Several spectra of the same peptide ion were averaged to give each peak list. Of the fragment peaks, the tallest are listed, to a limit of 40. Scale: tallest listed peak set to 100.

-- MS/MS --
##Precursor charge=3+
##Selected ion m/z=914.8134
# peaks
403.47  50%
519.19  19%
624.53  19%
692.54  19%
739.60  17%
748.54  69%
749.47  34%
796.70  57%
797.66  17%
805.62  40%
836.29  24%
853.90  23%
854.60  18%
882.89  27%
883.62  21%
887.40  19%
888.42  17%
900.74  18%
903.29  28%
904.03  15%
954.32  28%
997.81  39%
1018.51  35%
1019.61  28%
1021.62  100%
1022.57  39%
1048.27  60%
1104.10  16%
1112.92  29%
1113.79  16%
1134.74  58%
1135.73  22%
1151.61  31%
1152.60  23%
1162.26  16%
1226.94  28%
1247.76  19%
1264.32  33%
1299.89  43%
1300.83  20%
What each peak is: y4++ (403.47); y8++ (624.53); y3+ (692.54); b13-H2O++ (739.60); b13++ (748.54); y11++ (796.70); y4+ (805.62); b7+ (836.29); y12++ (853.90); y14++ (954.32); y15++ (997.81); b9-H2O+ (1018.51); b9-H2O+ M+1 (1019.61); y6+ (1021.62); y6+ M+1 (1022.57); y16++ (1048.27); y17++ (1112.92); y7+ (1134.74); y7+ M+1 (1135.73); b10+ (1151.61); b10+ M+1 (1152.60); b19++ (1162.26); b20++ (1226.94); y8+ (1247.76); y20++ (1264.32)
Likeliest peptide: [iTRAQ4plex]-ASSEETSSIDTNELITDLK[iTRAQ4plex]EK[iTRAQ4plex], 0.99
Modified residues: an iTRAQ 4-plex tag on the N-terminus, an iTRAQ 4-plex tag on K19 and an iTRAQ 4-plex tag on K21 | Protein match: Protein CURVATURE THYLAKOID 1A, chloroplastic (CURT1A, O04616) | Residues: 63-83 | Protein's organism: Arabidopsis thaliana | Order taken from the database: S2-E4, S8-I9, T11-E13, T16-D17

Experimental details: Species sampled: Arabidopsis thaliana. Fragmentation mode: CID. Low-resolution MS/MS; allow 0.5 m/z on fragment masses.